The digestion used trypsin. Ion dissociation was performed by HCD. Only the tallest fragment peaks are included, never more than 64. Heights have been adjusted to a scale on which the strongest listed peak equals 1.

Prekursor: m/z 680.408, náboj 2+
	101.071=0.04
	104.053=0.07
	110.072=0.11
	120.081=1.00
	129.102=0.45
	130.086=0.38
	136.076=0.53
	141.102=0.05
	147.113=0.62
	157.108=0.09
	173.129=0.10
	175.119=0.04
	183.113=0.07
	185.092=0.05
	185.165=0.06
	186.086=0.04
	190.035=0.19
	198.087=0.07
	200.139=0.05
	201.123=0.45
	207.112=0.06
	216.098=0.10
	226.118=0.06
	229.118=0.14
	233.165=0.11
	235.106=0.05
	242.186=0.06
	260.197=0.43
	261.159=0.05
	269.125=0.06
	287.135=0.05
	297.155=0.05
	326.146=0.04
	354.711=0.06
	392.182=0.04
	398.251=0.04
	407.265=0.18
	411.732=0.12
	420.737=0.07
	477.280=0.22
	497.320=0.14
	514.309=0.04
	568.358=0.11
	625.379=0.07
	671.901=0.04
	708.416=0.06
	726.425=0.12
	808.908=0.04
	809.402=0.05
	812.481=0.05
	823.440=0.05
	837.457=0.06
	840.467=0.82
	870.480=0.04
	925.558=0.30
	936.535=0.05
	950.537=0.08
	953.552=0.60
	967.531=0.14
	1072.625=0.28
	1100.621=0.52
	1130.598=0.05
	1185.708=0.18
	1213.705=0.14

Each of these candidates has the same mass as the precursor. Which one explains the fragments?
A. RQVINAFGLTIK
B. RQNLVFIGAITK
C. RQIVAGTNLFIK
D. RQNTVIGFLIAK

Choice C, RQIVAGTNLFIK. How many b and y ions match? 5 for A, 2 for B, 14 for C and 2 for D.

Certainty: 99%
Peaks accounted for: 101.071 = imm Q; 120.081 = imm F; 129.102 = y1-H2O; 130.086 = y1-NH3; 147.113 = y1; 198.087 = TN-H2O internal; 216.098 = TN internal; 233.165 = LF-CO internal; 242.186 = y2-H2O; 260.197 = y2; 261.159 = LF internal; 354.711 = b7-H2O(2+); 398.251 = b3; 407.265 = y3; 411.732 = b8-H2O(2+); 420.737 = b8(2+); 477.280 = b9(2+); 497.320 = b4; 568.358 = b5; 625.379 = b6; 671.901 = prec-NH3(2+); 708.416 = b7-H2O; 726.425 = b7; 823.440 = b8-NH3; 840.467 = b8; 925.558 = a9; 936.535 = b9-NH3; 953.552 = b9; 1072.625 = a10; 1100.621 = b10; 1185.708 = y11-H2O; 1213.705 = b11